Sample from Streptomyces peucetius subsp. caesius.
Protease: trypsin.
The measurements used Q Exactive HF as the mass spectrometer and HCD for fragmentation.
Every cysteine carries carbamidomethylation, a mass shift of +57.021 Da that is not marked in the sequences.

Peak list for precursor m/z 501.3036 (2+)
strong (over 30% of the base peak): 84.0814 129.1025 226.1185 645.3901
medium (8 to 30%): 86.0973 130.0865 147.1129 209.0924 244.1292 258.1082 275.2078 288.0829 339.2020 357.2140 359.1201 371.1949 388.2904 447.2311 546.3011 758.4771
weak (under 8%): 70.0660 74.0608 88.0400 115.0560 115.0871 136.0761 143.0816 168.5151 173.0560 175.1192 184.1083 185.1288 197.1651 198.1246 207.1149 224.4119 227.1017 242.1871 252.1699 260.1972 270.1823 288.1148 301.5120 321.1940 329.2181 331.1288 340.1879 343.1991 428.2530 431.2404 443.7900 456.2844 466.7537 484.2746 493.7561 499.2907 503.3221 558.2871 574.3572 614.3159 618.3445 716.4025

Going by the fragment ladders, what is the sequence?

Precursor m/z 501.3036, charge 2+, neutral mass 1000.593 Da.

y ions: C-terminus first, starting mass water plus a proton (19.018):
y1 147.1129: +128.0951 = K
y2 275.2078: +128.0949 = K
y3 388.2904: +113.0826 = L/I
y4 503.3221: +115.0317 = D
y5 574.3572: +71.0351 = A
y6 645.3901: +71.0329 = A
y7 758.4771: +113.0870 = L/I
The last y ion falls 243.12 short of MH+, which corresponds to a gap that could be D + K, or R + S

b ladder, starting at 1.007 for a proton, read from the N-terminus:
b2 244.1292: +243.1219 = a gap that could be D + K, or R + S
b3 357.2140: +113.0848 = L/I
b4 428.2530: +71.0390 = A
b5 499.2907: +71.0377 = A
b6 614.3159: +115.0252 = D
Gap from the last b ion to MH+ - H2O: 369.27 = a gap (residues unknown)

What the steps support is {243.1219}LAADLKK; they leave the rest open. L stands for leucine or isoleucine, which have the same mass.

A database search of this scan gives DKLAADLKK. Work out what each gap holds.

243.1219: DK, 243.122 by calculation
The whole peptide comes to 1000.592 Da, against 1000.593 measured.

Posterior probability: 99%
Labelled peaks: 129.1025 y1-H2O, 645.3901 y6, 84.0814 K-NH3 immonium, 226.1185 b2-H2O, 758.4771 y7, 244.1292 b2, 147.1129 y1, 130.0865 y1-NH3, 339.2020 b3-H2O, 357.2140 b3, 371.1949 internal-LAAD, 388.2904 y3, 258.1082 internal-AAD, 86.0973 L/I immonium, 275.2078 y2, 443.7900 y8++, 574.3572 y5, 499.2907 b5, 227.1017 b2-NH3, 614.3159 b6, 428.2530 b4, 88.0400 a1, 340.1879 b3-NH3, 503.3221 y4, 329.2181 a3